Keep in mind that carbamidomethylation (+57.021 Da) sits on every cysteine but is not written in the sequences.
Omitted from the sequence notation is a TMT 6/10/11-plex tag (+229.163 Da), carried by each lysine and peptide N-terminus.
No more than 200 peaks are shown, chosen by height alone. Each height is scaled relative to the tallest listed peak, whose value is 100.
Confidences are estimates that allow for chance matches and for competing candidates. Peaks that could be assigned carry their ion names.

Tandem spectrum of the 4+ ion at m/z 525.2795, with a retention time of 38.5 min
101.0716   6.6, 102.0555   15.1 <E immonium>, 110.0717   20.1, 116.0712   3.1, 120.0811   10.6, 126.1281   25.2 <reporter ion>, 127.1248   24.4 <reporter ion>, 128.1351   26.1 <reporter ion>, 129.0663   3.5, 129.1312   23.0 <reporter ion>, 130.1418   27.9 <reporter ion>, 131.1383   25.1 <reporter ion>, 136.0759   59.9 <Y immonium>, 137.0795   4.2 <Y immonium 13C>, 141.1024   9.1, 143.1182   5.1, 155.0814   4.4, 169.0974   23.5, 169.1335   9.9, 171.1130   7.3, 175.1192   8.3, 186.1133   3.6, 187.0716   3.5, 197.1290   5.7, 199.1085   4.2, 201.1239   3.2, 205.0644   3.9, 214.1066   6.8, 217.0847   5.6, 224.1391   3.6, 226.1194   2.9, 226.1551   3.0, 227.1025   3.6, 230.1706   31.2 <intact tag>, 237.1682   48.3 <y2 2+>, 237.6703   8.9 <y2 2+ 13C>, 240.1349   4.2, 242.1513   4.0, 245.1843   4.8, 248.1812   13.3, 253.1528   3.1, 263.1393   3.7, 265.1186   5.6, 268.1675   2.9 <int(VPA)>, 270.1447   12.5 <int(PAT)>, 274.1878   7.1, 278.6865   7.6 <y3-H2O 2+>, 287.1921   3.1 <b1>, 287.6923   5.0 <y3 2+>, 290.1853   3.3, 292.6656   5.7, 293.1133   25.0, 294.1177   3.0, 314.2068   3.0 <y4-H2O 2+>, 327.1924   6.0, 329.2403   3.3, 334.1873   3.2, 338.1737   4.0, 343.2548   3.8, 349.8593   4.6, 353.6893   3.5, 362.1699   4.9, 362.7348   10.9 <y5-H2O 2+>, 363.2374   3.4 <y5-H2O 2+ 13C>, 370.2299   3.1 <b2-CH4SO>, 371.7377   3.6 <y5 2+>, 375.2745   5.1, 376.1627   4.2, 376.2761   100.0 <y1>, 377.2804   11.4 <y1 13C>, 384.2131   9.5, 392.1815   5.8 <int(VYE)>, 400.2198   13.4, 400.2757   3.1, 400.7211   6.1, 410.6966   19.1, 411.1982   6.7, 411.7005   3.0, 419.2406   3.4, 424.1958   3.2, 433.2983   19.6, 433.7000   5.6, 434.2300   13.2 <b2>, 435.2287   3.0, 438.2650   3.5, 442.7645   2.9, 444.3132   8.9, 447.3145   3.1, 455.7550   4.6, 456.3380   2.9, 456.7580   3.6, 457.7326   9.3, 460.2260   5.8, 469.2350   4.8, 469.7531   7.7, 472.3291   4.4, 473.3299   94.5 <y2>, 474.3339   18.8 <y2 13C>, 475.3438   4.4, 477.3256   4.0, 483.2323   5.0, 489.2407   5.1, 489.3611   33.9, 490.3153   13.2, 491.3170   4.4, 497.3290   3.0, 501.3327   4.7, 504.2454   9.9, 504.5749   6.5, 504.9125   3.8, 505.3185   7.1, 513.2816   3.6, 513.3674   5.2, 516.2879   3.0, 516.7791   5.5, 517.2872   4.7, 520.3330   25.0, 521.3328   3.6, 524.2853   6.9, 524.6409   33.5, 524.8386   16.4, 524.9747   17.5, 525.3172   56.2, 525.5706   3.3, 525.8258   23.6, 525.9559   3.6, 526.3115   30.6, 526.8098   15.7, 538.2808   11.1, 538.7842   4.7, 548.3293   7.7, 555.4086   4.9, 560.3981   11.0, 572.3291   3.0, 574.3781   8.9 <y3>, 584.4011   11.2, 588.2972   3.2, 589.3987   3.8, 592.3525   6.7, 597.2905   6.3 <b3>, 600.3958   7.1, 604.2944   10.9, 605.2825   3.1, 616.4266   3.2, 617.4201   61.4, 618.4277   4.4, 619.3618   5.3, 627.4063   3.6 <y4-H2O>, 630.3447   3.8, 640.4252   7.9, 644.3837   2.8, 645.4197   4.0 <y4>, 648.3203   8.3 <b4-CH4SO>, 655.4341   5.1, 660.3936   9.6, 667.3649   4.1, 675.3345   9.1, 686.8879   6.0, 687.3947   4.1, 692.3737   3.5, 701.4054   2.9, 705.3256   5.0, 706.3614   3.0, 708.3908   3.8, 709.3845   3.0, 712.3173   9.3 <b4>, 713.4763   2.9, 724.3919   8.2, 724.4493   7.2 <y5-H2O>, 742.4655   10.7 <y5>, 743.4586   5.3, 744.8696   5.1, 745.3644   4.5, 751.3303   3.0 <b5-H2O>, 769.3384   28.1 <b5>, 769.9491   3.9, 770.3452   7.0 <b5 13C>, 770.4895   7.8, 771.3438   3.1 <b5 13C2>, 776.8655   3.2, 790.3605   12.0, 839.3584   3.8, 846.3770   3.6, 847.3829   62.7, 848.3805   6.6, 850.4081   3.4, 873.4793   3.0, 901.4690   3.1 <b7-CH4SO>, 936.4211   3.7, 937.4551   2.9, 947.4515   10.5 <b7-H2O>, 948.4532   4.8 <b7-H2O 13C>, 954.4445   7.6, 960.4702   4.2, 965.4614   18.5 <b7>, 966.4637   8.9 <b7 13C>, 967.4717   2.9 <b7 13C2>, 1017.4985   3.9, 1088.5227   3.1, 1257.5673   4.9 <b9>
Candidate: GM(ox)YDGPVYEVPATPK (prob. 99%)
Formula: C90[13C]8H150N18[15N]2O28S; Precursor mass error: +1.5 ppm; Intensity explained: 39%; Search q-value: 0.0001; Protein: Dihydropyrimidinase-related protein 1 (Crmp1, Q62950); Precursor neutral mass: 2097.089 Da; Residues whose order the peaks leave open: P6-V7, Y8-E9

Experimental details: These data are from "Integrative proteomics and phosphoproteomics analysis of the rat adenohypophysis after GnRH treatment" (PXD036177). This sample is of Rattus norvegicus origin. Sample conditions: material: adenohypophysis; multiplexed conditions: negative control and GnRH (gonadorelin) treated. The digest was prepared with trypsin. Fragmentation by HCD; spectra measured on Q Exactive HF.